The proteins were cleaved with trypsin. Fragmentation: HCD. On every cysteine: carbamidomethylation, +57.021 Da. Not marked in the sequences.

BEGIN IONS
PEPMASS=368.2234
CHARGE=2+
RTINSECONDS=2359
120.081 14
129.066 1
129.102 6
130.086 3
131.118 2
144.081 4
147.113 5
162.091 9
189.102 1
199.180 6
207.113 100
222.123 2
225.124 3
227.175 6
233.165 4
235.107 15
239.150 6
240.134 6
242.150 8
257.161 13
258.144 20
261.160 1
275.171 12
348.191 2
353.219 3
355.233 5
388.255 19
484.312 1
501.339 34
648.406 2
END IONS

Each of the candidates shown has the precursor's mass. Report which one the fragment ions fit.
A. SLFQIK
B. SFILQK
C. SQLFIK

B

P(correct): 99%
Ions assigned: [(120.08, "immonium F"), (129.10, "y(1)-18"), (130.09, "y(1)-17"), (147.11, "y(1)"), (199.18, "int(IL-28)"), (207.11, "a(2)"), (227.18, "int(IL)"), (233.17, "int(FI-28)"), (235.11, "b(2)"), (242.15, "int(LQ)"), (257.16, "y(2)-18"), (258.14, "y(2)-17"), (261.16, "int(FI)"), (275.17, "y(2)"), (348.19, "b(3)"), (355.23, "int(ILQ)"), (388.26, "y(3)"), (484.31, "y(4)-17"), (501.34, "y(4)"), (648.41, "y(5)")]